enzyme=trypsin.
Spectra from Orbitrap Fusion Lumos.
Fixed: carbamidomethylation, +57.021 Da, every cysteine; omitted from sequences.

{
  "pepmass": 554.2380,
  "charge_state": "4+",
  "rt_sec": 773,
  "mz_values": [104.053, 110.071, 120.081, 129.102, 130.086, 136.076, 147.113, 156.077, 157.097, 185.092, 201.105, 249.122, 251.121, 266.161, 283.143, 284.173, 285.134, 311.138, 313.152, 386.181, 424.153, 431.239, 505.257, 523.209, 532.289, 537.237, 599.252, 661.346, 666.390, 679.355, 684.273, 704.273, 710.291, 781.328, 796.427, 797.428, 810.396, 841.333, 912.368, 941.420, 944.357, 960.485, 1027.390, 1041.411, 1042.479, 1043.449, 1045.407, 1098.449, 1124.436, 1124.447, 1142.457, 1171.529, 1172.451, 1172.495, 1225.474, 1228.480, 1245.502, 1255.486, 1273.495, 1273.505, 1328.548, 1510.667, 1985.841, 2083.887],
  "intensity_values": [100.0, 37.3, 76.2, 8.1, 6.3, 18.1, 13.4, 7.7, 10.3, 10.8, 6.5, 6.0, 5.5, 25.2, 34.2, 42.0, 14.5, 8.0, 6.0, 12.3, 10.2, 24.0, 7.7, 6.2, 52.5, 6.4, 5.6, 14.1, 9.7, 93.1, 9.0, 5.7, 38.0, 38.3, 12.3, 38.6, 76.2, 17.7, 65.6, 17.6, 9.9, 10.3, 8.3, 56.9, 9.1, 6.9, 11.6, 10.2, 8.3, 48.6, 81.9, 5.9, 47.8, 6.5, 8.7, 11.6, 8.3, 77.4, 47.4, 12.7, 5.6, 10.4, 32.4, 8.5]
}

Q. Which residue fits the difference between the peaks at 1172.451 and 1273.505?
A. That is a gap of 101.054, so it matches threonine (T) (residue mass 101.048).

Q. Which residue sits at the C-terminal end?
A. Lysine, K.

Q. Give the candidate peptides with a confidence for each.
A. MPSQMEHAMETMMFTFHK 98%

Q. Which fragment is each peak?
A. 104.053 is imm. M | 110.071 is imm. H | 120.081 is imm. F | 129.102 is y_1-H2O | 130.086 is y_1-NH3 | 147.113 is y_1 | 157.097 is internal PS-CO | 185.092 is internal PS | 201.105 is a_2 | 249.122 is internal FT | 266.161 is y_2-H2O | 284.173 is y_2 | 285.134 is internal FH | 313.152 is internal PSQ | 386.181 is internal TFH | 431.239 is y_3 | 532.289 is y_4 | 661.346 is y_5-H2O | 679.355 is y_5 | 704.273 is b_6 | 710.291 is internal PSQMEH | 810.396 is y_6 | 841.333 is b_7 | 912.368 is b_8 | 1042.479 is y_8 | 1171.529 is y_9 | 1172.451 is b_10 | 1245.502 is a_11 | 1255.486 is b_11-H2O | 1273.505 is b_11 | 1510.667 is y_12 | 1985.841 is y_16

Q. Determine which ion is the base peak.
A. Ion imm. M is the peak at m/z 104.053: the immonium ion of methionine.

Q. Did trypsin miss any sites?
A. Zero.

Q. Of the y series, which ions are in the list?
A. y1, y2, y3, y4, y5, y6, y8, y9, y12 and y16.